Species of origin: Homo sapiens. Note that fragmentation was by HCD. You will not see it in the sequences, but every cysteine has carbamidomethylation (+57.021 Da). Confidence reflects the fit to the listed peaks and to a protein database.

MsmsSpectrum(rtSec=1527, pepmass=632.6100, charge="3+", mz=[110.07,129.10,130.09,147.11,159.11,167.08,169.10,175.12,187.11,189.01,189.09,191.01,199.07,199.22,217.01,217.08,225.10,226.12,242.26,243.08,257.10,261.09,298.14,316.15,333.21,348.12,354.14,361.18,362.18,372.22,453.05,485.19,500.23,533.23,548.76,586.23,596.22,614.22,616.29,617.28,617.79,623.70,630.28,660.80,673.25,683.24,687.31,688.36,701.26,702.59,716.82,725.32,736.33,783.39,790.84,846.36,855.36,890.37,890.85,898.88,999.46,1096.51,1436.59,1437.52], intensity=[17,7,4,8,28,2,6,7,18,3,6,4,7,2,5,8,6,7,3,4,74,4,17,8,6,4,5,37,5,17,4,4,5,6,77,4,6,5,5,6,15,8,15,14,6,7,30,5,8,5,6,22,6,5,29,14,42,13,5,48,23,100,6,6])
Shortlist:
1. VSEMESHPPSQGPGDGER, 99%
Modified residues: none
Calculated monoisotopic mass: 1894.8116 Da
Mass error: -1.8 ppm
Share of listed intensity explained: 70%
Taxon: Homo sapiens
Measured neutral mass: 1894.808 Da
Order not shown by the fragments: P9-Q11, G14-D15, G16-E17
Fragment assignments:
immonium H 110.07
a2 159.11
b2-H2O 169.10
y1 175.12
b2 187.11
internal SE-CO 189.09
internal SE-H2O 199.07
internal SE 217.08
internal SH 225.10
internal EM-H2O 243.08
internal EM 261.09
b3-H2O 298.14
b3 316.15
internal SEM 348.12
internal ESH 354.14
y3 361.18
y10^2+ 500.23
y5 533.23
y11^2+ 548.76
y12^2+ 617.28
y6 630.28
y13^2+ 660.80
y7 687.31
y14^2+ 725.32
y15^2+ 790.84
y16-H2O^2+ 846.36
y16^2+ 855.36
y17-NH3^2+ 890.37
y17^2+ 898.88
y10 999.46
y11 1096.51